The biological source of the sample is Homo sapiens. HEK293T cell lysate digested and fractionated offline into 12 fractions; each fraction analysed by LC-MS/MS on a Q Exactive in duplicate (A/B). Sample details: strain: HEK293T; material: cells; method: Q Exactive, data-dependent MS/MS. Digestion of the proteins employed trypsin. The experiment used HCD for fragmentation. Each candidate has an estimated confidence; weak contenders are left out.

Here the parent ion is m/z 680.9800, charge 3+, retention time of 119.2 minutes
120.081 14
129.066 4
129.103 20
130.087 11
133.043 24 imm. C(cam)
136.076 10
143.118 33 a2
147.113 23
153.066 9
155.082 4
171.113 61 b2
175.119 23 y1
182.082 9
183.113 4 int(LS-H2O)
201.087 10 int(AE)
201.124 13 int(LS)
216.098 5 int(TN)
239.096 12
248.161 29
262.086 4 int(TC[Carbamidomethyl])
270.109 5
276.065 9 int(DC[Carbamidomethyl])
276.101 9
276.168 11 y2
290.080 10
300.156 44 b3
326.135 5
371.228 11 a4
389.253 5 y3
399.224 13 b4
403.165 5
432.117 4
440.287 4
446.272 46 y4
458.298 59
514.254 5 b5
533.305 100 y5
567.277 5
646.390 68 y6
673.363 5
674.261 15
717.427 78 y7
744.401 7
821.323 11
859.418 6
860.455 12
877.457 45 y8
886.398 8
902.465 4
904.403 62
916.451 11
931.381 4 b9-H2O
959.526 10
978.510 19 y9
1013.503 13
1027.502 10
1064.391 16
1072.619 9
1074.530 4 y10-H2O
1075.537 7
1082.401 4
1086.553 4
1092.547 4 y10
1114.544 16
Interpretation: VAEVDC[Carbamidomethyl]SSTNTC[Carbamidomethyl]ALSGLTR
Conf.: 90%
Chemical formula: C80H137N25O33S2 | Intensity explained: 57% | Bond coverage: 14 of 18 | Protein match: Guanine nucleotide exchange factor for Rab-3A (RAB3IL1, Q8TBN0) | Residues: 291-309 | Stretches of unproven order: V1-A2, C6-T9